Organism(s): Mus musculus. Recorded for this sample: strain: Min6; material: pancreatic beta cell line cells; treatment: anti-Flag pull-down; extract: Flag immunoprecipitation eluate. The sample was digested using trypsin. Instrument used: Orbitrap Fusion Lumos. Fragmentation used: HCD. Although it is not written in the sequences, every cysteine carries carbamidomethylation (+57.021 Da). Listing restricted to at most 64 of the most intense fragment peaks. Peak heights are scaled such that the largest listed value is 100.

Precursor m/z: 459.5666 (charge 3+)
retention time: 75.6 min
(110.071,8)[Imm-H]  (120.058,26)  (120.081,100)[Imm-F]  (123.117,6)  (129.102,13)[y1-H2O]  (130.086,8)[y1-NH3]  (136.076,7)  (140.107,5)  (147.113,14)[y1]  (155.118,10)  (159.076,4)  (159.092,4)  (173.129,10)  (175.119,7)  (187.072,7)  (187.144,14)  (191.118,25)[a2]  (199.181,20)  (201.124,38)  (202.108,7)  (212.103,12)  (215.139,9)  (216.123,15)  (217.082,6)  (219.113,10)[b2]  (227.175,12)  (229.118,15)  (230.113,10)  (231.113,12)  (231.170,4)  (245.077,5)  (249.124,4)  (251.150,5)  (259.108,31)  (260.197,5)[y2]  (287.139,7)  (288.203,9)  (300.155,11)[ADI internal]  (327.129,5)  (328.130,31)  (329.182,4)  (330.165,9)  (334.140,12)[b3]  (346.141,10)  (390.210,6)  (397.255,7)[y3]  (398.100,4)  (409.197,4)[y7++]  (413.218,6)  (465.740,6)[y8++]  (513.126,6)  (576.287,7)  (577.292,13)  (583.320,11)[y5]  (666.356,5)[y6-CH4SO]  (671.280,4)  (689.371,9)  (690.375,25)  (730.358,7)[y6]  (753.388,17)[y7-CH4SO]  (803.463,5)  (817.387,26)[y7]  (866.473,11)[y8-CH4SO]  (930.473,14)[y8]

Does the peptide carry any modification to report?
Yes, it is modified: oxidation on M7.

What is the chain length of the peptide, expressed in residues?
Length: 12 residues.

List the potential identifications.
FADILSM(ox)ADHLK, 99%

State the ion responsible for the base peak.
mz=120.081; ion=Imm-F; description=the immonium ion of phenylalanine

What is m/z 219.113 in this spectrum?
m/z 219.113, ion b2, the first 2 residues (FA), charge 1+.

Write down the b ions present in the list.
b2 and b3.